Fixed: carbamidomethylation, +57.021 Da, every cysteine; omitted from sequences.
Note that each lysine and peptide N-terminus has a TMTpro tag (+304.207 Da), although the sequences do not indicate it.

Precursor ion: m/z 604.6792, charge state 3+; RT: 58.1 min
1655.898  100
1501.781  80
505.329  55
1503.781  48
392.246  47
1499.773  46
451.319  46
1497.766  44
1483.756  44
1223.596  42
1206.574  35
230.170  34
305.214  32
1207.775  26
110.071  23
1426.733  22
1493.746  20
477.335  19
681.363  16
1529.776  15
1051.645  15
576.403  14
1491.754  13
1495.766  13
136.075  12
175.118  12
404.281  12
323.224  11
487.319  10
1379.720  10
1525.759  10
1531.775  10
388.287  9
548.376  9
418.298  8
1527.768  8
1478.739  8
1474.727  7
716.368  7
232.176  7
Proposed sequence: unidentified
Precursor neutral mass: 1811.016 Da

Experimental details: Derived from Mus musculus. Conditions of this sample: material: chondrocytes; extract: total protein (unenriched); fraction: 04. Digest: trypsin. Instrument = Orbitrap Fusion Lumos.